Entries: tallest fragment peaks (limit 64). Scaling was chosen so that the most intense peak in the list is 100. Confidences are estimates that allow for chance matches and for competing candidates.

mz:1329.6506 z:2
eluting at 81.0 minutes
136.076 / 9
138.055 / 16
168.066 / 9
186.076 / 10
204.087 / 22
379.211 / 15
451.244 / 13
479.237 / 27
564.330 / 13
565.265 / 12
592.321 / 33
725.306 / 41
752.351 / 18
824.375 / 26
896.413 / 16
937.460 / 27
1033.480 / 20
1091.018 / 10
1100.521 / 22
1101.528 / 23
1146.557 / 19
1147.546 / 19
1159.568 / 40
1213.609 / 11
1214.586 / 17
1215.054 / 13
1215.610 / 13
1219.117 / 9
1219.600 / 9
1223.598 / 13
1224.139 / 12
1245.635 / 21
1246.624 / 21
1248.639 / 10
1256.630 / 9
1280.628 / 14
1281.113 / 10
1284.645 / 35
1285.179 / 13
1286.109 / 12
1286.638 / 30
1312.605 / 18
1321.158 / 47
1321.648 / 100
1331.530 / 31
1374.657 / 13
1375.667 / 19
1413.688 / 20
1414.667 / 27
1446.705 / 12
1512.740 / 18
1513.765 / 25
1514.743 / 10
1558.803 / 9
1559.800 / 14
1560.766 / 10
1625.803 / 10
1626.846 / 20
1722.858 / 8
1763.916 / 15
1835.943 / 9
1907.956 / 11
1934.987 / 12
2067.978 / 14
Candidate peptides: {"VNQHLC[Carbamidomethyl]GSHLVEALYLVC[Carbamidomethyl]GERGF": "99%"}
Modified residues: carbamidomethylation on C6 and carbamidomethylation on C18; Monoisotopic mass: 2657.2843 Da; Precursor mass error: +0.9 ppm; Backbone bonds with an ion: 14 of 22; Order not shown by the fragments: V1-H4, G7-S8, C18-E20, R21-F23
Peak annotations:
379.211 y3+
725.306 y6+
824.375 y7+
937.460 y8+
1100.521 y9+
1213.609 y10+
1284.645 y11+
1413.688 y12+
1512.740 y13+
479.237 b4+
592.321 b5+
752.351 b6+
896.413 b8+
1033.480 b9+
1146.557 b10+
1245.635 b11+
1374.657 b12+
1558.803 b14+
1214.586 y21-NH3++
451.244 a4+
564.330 a5+
1321.158 p-NH3++
136.076 Y immonium
1101.528 y9+ isotope
1321.648 p-NH3++ isotope
1375.667 b12+ isotope
1559.800 b14+ isotope

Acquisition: The sample originates from Homo sapiens. The peptides were not produced by a protease digestion step. MS used: Orbitrap Exploris 480.